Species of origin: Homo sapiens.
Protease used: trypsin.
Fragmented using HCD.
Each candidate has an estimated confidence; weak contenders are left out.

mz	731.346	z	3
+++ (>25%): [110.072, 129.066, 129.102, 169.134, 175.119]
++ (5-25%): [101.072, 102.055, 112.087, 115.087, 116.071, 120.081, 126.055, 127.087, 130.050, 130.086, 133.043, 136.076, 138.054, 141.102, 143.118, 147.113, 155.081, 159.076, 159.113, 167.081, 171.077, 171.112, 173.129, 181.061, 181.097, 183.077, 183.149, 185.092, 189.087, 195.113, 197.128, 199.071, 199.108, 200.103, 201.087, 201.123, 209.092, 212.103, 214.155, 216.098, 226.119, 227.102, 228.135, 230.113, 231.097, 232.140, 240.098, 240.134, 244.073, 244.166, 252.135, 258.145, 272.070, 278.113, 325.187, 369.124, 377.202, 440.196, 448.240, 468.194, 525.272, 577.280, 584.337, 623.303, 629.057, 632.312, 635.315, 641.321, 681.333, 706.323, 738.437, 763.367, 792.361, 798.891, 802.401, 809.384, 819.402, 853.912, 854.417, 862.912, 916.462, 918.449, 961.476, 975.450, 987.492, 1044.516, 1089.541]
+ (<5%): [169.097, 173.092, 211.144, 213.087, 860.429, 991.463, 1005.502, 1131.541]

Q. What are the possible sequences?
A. {"(-17.03)-QC(+57.02)PVQAEKSHGAPLEEATEK": "99%"}

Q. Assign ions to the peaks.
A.
| m/z | ion |
|---|---|
| 101.072 | Q immonium |
| 102.055 | E immonium |
| 110.072 | H immonium |
| 129.102 | y1-H2O |
| 130.086 | y1-NH3 |
| 133.043 | C(cam) immonium |
| 147.113 | y1 |
| 226.119 | int(GAP) |
| 244.073 | a2 |
| 258.145 | y2-H2O |
| 272.070 | b2 |
| 325.187 | int(PVQ) |
| 369.124 | b3 |
| 377.202 | y3 |
| 440.196 | a4 |
| 448.240 | y4 |
| 468.194 | b4 |
| 577.280 | y5 |
| 706.323 | y6 |
| 763.367 | y14²⁺ |
| 798.891 | y15²⁺ |
| 819.402 | y7 |
| 853.912 | y16-H2O²⁺ |
| 854.417 | y16-NH3²⁺ |
| 862.912 | y16²⁺ |
| 916.462 | y8 |
| 987.492 | y9 |
| 1044.516 | y10 |

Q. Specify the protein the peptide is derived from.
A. Microtubule organization protein AKNA (AKNA, Q7Z591), residues 817 to 836.